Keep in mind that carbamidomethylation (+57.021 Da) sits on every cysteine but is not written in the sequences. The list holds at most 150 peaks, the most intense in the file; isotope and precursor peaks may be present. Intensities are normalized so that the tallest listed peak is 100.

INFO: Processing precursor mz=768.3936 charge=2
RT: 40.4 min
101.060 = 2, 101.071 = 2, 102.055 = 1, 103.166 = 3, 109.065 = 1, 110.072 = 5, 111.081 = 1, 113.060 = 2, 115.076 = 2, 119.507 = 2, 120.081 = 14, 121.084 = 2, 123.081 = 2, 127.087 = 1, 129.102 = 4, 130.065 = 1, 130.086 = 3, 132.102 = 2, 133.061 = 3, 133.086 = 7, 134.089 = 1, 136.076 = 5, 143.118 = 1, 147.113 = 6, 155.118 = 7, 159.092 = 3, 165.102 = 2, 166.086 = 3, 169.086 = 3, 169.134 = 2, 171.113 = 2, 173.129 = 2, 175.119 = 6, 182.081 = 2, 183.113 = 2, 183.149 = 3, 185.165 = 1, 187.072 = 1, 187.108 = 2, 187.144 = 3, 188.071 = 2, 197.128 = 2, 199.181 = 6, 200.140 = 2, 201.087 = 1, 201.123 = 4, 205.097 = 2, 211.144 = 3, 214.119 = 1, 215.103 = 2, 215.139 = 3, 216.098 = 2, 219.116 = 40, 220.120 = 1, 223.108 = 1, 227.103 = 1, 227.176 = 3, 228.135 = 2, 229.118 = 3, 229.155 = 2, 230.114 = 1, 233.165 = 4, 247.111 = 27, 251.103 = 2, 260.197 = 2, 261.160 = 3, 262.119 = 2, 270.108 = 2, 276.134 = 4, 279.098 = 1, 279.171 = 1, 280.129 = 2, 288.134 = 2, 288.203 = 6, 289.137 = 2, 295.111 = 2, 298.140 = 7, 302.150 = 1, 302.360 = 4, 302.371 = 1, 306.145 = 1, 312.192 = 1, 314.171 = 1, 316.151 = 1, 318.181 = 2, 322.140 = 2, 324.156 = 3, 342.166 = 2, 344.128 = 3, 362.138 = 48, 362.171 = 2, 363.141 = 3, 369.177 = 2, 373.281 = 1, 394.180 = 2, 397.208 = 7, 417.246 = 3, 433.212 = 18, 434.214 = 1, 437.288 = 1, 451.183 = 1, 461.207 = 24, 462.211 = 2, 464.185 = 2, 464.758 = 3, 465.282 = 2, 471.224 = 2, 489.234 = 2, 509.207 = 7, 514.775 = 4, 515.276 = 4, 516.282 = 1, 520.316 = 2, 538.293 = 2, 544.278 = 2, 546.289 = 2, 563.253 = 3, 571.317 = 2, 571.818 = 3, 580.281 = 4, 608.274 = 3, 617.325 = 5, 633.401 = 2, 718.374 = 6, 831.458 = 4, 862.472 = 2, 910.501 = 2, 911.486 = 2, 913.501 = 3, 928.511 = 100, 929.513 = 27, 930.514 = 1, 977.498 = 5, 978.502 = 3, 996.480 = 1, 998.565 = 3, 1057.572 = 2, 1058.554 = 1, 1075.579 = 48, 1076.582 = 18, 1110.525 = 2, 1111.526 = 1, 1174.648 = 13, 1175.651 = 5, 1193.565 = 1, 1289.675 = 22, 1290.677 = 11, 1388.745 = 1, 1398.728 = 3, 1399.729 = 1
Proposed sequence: M(ox)VDVFPLTAEEIR, probability 99%
Modifications: oxidation on M1; Error: +1.6 ppm; Matched intensity: 69%; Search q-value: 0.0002; Cleavage: one end was not made by the enzyme; Order taken from the database: none
Assigned peaks: y8+ at 928.511 | y9+ at 1075.579 | b3+ at 362.138 | a2+ at 219.116 | y8+ iso1 at 929.513 | b2+ at 247.111 | b4+ at 461.207 | y11+ at 1289.675 | a4+ at 433.212 | y9+ iso1 at 1076.582 | imm F at 120.081 | y10+ at 1174.648 | y11+ iso1 at 1290.677 | b4-CH4SO+ at 397.208 | b3-CH4SO+ at 298.140 | y2+ at 288.203 | y1+ at 175.119 | y6+ at 718.374 | y10+ iso1 at 1175.651 | y5+ at 617.325 | a5+ at 580.281 | y7+ at 831.458 | int LT-CO at 187.144 | b3+ iso1 at 363.141 | int LT at 215.139 | int PL at 211.144 | y3+ at 417.246 | b3-H2O+ at 344.128 | b5+ at 608.274 | y8++ at 464.758 | int PL-CO at 183.149 | int DVF at 362.171 | b5-CH4SO+ at 544.278 | b4+ iso1 at 462.211 | y8-H2O+ at 910.501 | b2-CH4SO+ at 183.113 | y4+ at 546.289 | y8-NH3+ at 911.486 | int VD-CO at 187.108 | imm F iso1 at 121.084 | int LT-H2O at 197.128 | y9++ at 538.293 | int VD at 215.103 | y9-H2O+ at 1057.572 | y9-NH3+ at 1058.554 | a2+ iso1 at 220.120 | int VDV at 314.171 | y8+ iso2 at 930.514 | a4+ iso1 at 434.214 | int AE at 201.087 | y12+ at 1388.745 | imm E at 102.055 | int PLT at 312.192

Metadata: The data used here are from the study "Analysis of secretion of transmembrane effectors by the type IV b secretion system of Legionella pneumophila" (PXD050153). The sample analysed here came from Legionella pneumophila. The protein sample was treated with trypsin for digestion. Precursors were fragmented using HCD; instrument: Q Exactive.